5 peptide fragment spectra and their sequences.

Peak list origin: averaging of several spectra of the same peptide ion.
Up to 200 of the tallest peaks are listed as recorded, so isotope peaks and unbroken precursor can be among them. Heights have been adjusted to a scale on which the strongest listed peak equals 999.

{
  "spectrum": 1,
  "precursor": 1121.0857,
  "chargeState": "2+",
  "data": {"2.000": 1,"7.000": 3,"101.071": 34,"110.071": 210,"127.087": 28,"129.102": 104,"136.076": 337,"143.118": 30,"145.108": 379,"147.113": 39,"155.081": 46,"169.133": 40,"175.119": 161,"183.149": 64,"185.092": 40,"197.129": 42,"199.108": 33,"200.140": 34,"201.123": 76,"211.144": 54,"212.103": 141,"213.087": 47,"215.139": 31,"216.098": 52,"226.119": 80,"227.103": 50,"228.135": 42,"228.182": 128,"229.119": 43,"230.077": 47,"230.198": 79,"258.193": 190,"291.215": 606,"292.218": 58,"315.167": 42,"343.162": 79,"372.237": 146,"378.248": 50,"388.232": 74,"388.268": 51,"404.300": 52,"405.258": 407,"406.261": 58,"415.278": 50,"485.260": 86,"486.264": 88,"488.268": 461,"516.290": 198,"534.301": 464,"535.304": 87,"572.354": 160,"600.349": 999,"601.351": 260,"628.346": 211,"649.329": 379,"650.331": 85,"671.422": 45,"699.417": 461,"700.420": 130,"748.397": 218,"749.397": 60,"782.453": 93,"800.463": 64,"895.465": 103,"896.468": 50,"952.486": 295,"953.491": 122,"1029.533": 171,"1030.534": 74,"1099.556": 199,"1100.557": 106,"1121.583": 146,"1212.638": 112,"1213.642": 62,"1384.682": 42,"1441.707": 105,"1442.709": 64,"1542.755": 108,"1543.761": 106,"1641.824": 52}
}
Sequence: [iTRAQ4plex]-LNDIVTGGDIFGFVDENK[iTRAQ4plex]
Match confidence: confident, 99%
Labelled peaks: intact tag = 145.11 | VT internal = 201.12 | TGG internal = 216.10 | DI internal = 229.12 | ND internal = 230.08 | a1 = 230.20 | b1 = 258.19 | y1 = 291.22 | y1 13C = 292.22 | VTGG internal = 315.17 | NDI internal = 343.16 | b2 = 372.24 | y2-NH3 = 388.23 | y2 = 405.26 | y2 13C = 406.26 | y3-H2O = 516.29 | y3 = 534.30 | y3 13C = 535.30 | a4 = 572.35 | b4 = 600.35 | b4 13C = 601.35 | y4 = 649.33 | y4 13C = 650.33 | a5 = 671.42 | b5 = 699.42 | b5 13C = 700.42 | y5 = 748.40 | y5 13C = 749.40 | b6-H2O = 782.45 | b6 = 800.46 | y6 = 895.47 | y6 13C = 896.47 | y7 = 952.49 | y7 13C = 953.49 | b9 = 1029.53 | b9 13C = 1030.53 | y8 = 1099.56 | y8 13C = 1100.56 | y9 = 1212.64 | y9 13C = 1213.64 | y11 = 1384.68 | y12 = 1441.71 | y12 13C = 1442.71 | y13 = 1542.76 | y13 13C = 1543.76 | y14 = 1641.82

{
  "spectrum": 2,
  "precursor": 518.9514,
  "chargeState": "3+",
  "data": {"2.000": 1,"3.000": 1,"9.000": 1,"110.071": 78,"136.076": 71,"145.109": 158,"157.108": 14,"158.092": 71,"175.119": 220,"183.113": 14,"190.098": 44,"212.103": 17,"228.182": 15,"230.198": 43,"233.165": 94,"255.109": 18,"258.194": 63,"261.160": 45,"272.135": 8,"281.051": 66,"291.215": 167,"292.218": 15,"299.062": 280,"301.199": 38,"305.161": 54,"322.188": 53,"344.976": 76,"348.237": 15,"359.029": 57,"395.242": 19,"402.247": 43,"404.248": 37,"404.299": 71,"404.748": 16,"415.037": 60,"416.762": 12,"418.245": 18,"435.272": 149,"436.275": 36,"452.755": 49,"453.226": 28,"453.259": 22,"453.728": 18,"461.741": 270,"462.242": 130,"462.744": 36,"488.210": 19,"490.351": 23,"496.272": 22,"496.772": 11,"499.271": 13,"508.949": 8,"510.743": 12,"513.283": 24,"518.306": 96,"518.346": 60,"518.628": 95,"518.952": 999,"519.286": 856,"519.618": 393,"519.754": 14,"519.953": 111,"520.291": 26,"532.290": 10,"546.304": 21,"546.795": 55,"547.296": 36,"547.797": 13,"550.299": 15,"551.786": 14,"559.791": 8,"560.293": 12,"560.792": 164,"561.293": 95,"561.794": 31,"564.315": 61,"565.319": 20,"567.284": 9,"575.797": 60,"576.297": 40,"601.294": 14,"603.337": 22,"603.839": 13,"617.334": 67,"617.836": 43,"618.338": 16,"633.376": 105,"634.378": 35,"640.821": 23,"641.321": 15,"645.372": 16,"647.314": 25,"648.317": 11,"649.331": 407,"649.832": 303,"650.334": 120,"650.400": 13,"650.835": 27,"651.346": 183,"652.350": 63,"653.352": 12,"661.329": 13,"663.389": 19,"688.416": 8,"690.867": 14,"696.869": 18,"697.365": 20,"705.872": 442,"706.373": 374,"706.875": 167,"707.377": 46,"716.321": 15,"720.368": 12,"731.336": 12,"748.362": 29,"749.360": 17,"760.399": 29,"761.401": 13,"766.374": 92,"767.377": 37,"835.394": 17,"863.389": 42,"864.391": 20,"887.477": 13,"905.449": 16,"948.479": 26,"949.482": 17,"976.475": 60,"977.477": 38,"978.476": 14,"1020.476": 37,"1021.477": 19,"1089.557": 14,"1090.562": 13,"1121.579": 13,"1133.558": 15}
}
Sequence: [iTRAQ4plex]-IFLDRDSELFR
Match confidence: confident, 99%
Labelled peaks: intact tag = 145.11 | y1-H2O = 157.11 | y1-NH3 = 158.09 | y1 = 175.12 | a1 = 230.20 | FL-CO internal = 233.17 | b1 = 258.19 | FL internal = 261.16 | DR internal = 272.14 | y2-NH3 = 305.16 | y2 = 322.19 | b5 2+ = 395.24 | y3-NH3 = 418.25 | y3 = 435.27 | y3 13C = 436.28 | b6 2+ = 452.76 | y7-NH3 2+ = 453.23 | b6 2+ 13C = 453.26 | y7-NH3 2+ 13C = 453.73 | y7 2+ = 461.74 | y7 2+ 13C = 462.24 | y7 2+ 13C2 = 462.74 | RDSE internal = 488.21 | a3 = 490.35 | b7 2+ = 496.27 | b7 2+ 13C = 496.77 | y8-NH3 2+ = 510.74 | parent 3+ = 518.95 | parent 3+ 13C = 519.29 | parent 3+ 13C2 = 519.62 | parent 3+ 13C3 = 519.95 | FLDR internal = 532.29 | y4-H2O = 546.30 | b8-H2O 2+ = 551.79 | b8 2+ = 560.79 | b8 2+ 13C = 561.29 | b8 2+ 13C2 = 561.79 | y4 = 564.32 | y4 13C = 565.32 | y9-NH3 2+ = 567.28 | y9 2+ = 575.80 | y9 2+ 13C = 576.30 | b9 2+ = 617.33 | b9 2+ 13C = 617.84 | b9 2+ 13C2 = 618.34 | b4 = 633.38 | b4 13C = 634.38 | y10-NH3 2+ = 640.82 | y10-NH3 2+ 13C = 641.32 | y10 2+ = 649.33 | y10 2+ 13C = 649.83 | y10 2+ 13C2 = 650.33 | y10 2+ 13C3 = 650.84 | y5 = 651.35 | y5 13C = 652.35 | y5 13C2 = 653.35 | b10 2+ = 690.87 | y6-H2O = 748.36 | y6-H2O 13C = 749.36 | y6 = 766.37 | y6 13C = 767.38 | b6-NH3 = 887.48 | y7-NH3 = 905.45 | y8-NH3 = 1020.48 | y8-NH3 13C = 1021.48 | y9-NH3 = 1133.56

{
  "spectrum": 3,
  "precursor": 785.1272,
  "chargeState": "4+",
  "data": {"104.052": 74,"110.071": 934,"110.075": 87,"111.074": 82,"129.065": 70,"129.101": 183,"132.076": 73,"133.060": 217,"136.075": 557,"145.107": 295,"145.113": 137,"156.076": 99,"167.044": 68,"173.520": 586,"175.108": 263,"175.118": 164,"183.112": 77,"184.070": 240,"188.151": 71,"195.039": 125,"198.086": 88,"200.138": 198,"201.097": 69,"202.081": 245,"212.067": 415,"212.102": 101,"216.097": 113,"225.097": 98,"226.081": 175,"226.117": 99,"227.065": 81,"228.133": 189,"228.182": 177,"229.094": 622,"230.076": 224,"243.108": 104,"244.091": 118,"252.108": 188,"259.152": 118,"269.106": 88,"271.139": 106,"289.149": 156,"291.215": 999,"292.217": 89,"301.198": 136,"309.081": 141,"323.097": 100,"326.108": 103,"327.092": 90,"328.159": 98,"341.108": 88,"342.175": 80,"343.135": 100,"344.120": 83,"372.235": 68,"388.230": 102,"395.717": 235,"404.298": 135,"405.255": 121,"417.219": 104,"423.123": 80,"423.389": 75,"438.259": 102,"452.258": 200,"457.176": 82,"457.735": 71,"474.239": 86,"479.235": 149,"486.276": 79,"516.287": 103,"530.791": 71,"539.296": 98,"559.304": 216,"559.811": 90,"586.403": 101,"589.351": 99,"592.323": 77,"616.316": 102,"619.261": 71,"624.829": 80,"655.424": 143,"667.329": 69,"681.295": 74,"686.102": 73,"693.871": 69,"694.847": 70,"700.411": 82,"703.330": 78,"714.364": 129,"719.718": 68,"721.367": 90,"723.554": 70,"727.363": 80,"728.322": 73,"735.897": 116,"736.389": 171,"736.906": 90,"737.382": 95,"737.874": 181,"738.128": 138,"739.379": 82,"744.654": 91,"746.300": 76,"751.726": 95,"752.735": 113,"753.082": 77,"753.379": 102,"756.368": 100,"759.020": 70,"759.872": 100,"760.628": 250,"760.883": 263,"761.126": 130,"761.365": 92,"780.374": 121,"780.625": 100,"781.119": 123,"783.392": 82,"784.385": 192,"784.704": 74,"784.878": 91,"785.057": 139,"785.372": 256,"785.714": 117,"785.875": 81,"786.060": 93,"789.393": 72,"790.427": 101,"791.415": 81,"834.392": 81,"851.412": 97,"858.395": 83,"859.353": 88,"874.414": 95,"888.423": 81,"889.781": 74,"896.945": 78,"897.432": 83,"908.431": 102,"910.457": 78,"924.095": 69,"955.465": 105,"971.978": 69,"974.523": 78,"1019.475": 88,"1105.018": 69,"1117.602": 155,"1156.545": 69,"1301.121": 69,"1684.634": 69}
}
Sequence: [iTRAQ4plex]-K[iTRAQ4plex]GDSNIVDMHSNDNIHNNC[Carbamidomethyl]S[Phospho]LIK[iTRAQ4plex]
Match confidence: confident, 98%
Labelled peaks: immonium M = 104.05 | immonium H = 110.07 | immonium H 13C = 111.07 | intact tag = 145.11 | y1 = 291.22 | y1 13C = 292.22 | NDN internal = 344.12 | b5 2+ = 395.72 | y2 = 404.30 | b6 2+ = 452.26 | NIHN internal = 479.24 | b8 2+ = 559.30 | b8 2+ 13C = 559.81 | y4-H3PO4 = 586.40 | b3 = 589.35 | b9-NH3 2+ = 616.32 | b9 2+ = 624.83 | b17 3+ = 727.36 | parent-H3PO4 4+ = 760.63 | parent-H3PO4 4+ 13C = 760.88 | parent-H3PO4 4+ 13C2 = 761.13 | parent-H3PO4 4+ 13C3 = 761.37 | parent-H2O 4+ = 780.63 | b5 = 790.43 | b13 2+ = 851.41 | b14 2+ = 908.43 | y7-H3PO4 = 974.52 | y16-H3PO4 2+ = 1019.48 | b8 = 1117.60

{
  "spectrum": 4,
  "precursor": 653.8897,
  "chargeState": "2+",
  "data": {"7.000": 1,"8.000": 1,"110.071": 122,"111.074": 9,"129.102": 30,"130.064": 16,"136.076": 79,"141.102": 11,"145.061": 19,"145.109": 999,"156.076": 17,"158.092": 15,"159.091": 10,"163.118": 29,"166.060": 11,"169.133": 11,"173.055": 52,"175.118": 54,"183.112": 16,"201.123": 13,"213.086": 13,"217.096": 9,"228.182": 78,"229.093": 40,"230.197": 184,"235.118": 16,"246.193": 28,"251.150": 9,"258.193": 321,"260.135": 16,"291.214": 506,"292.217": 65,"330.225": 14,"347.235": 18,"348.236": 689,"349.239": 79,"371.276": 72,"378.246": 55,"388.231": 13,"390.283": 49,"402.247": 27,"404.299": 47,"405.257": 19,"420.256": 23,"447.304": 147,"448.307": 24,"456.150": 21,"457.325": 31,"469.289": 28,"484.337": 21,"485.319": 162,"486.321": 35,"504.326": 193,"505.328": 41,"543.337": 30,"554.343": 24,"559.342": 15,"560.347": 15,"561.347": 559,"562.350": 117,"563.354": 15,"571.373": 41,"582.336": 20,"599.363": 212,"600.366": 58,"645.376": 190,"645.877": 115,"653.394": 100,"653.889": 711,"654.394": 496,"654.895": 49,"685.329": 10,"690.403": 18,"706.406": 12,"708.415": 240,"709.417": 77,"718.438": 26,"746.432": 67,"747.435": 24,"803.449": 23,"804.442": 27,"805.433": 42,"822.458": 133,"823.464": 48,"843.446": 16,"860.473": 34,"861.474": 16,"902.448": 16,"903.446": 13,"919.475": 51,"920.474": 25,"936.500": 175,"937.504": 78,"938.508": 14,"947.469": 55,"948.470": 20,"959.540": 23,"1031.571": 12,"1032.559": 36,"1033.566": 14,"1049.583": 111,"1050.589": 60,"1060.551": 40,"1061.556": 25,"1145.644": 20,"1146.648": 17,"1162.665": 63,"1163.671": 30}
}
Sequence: [iTRAQ4plex]-IINNFGGVGK[iTRAQ4plex]
Match confidence: confident, 99%
Labelled peaks: intact tag = 145.11 | NN internal = 229.09 | a1 = 230.20 | b1 = 258.19 | y1 = 291.21 | y1 13C = 292.22 | y2-H2O = 330.23 | y2 = 348.24 | y2 13C = 349.24 | b2 = 371.28 | y3 = 447.30 | y3 13C = 448.31 | a3 = 457.33 | b3 = 485.32 | y4-H2O = 486.32 | y4 = 504.33 | y4 13C = 505.33 | y5 = 561.35 | y5 13C = 562.35 | y5 13C2 = 563.35 | a4 = 571.37 | b4-NH3 = 582.34 | b4 = 599.36 | b4 13C = 600.37 | parent-NH3 2+ = 645.38 | parent-NH3 2+ 13C = 645.88 | parent 2+ = 653.89 | parent 2+ 13C = 654.39 | parent 2+ 13C2 = 654.90 | y6 = 708.42 | y6 13C = 709.42 | a5 = 718.44 | b5 = 746.43 | b5 13C = 747.44 | b6 = 803.45 | y7-NH3 = 805.43 | y7 = 822.46 | y7 13C = 823.46 | b7-NH3 = 843.45 | b7 = 860.47 | b7 13C = 861.47 | y8-NH3 = 919.48 | y8-NH3 13C = 920.47 | y8 = 936.50 | y8 13C = 937.50 | y8 13C2 = 938.51 | b8 = 959.54 | y9-NH3 = 1032.56 | y9-NH3 13C = 1033.57 | y9 = 1049.58 | y9 13C = 1050.59

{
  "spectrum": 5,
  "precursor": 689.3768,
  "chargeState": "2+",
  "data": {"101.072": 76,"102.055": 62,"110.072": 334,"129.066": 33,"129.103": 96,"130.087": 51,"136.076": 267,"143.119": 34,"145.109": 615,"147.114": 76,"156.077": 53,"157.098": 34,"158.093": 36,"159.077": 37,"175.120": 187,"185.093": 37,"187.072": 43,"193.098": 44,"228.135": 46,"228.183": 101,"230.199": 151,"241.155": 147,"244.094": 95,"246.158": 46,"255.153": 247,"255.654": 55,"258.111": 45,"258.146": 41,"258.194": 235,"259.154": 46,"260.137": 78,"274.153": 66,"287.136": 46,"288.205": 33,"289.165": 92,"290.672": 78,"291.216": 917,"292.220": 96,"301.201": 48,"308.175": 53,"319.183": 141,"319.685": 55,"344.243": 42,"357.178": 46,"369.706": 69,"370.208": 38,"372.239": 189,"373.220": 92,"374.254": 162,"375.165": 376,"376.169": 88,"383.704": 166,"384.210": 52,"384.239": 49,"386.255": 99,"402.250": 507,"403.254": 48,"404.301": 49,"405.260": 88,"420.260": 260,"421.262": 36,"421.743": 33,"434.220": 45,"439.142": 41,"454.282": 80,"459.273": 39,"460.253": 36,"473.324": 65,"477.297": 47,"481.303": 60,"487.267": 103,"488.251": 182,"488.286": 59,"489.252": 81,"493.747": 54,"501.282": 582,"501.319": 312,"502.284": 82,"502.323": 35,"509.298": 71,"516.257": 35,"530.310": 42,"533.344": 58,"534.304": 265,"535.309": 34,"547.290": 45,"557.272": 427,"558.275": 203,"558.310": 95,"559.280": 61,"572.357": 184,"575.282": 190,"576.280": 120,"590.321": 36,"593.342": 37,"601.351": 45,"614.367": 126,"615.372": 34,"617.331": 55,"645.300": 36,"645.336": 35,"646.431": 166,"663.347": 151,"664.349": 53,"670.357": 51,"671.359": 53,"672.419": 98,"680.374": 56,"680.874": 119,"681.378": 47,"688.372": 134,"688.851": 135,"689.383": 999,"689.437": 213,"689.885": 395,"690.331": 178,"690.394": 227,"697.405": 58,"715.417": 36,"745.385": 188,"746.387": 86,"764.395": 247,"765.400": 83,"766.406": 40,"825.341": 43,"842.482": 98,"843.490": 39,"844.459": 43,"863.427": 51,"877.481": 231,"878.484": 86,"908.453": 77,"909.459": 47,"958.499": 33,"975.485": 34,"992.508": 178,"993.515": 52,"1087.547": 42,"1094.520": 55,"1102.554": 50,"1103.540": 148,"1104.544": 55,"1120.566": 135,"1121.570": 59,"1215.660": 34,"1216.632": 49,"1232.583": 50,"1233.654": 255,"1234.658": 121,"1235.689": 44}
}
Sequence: [iTRAQ4plex]-LQDLTENEK[iTRAQ4plex]
Match confidence: confident, 99%
Labelled peaks: immonium Q = 101.07 | immonium E = 102.06 | intact tag = 145.11 | a1 = 230.20 | b1 = 258.19 | y1 = 291.22 | y1 13C = 292.22 | QDL internal = 357.18 | b2 = 386.26 | y2-H2O = 402.25 | y2-H2O 13C = 403.25 | y2 = 420.26 | y2 13C = 421.26 | b3 = 501.28 | b3 13C = 502.28 | y3 = 534.30 | y3 13C = 535.31 | b4 = 614.37 | b4 13C = 615.37 | y4-H2O = 645.34 | y4 = 663.35 | y4 13C = 664.35 | parent-H2O 2+ = 680.37 | parent-NH3 2+ = 680.87 | parent-NH3 2+ 13C = 681.38 | parent 2+ = 689.38 | parent 2+ 13C = 689.89 | parent 2+ 13C2 = 690.39 | b5-H2O = 697.41 | b5 = 715.42 | y5 = 764.40 | y5 13C = 765.40 | y5 13C2 = 766.41 | b6 = 844.46 | y6 = 877.48 | y6 13C = 878.48 | b7 = 958.50 | y7-NH3 = 975.49 | y7 = 992.51 | y7 13C = 993.52 | b8 = 1087.55 | y8-H2O = 1102.55 | y8-NH3 = 1103.54 | y8-NH3 13C = 1104.54 | y8 = 1120.57 | y8 13C = 1121.57

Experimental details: Source organism: Plasmodium falciparum. These are HCD spectra.